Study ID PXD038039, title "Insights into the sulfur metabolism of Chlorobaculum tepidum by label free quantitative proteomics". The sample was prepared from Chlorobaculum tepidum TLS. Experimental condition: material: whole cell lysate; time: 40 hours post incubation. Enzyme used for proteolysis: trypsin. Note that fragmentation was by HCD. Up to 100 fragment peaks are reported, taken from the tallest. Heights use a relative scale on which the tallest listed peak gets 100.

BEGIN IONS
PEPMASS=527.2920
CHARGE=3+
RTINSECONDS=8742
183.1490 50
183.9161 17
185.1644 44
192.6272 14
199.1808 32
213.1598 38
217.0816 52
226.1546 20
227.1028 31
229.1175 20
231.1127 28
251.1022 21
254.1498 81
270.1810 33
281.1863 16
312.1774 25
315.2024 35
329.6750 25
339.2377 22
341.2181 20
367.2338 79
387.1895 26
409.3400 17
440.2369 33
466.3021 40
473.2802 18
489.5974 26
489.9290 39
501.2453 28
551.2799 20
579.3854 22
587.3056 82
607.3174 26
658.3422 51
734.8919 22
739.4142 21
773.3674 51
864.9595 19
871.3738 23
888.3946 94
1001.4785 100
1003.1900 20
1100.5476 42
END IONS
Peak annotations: y2 +HR at 312.1774; y3 +Q at 440.2369; y4 +F at 587.3056; y5 +A at 658.3422; y5^2 at 329.6750; y6 +D at 773.3674; y6^2 at 387.1895; y7 +D at 888.3946; y8 +L at 1001.4785; y8^2 at 501.2453; y9 +V at 1100.5476; y10^2 +I at 607.3174; y13^3 +PGV at 489.5974; b4 at 367.2338; b6 +IV at 579.3854; y7-NH3 at 871.3738; a2 at 183.1490; a4 at 339.2377; internal-VI-CO at 185.1644; internal-VI at 213.1598; internal-LD at 229.1175; internal-PGV at 254.1498; internal-GVI at 270.1810; internal-PGVIV at 466.3021; y13^3 M+1 at 489.9290
First choice: LPGVIVLDDAFQHR
Est. probability: 99%
Modifications: none
Formula: C72H114N20O20
Monoisotopic mass: 1578.8518 Da
Matched intensity: 72%
Backbone bonds with an ion: 10 of 13
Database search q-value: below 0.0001
Protein: Tetraacyldisaccharide 4'-kinase (lpxK, Q8KBV6)
Order taken from the database: P2-V4, H13-R14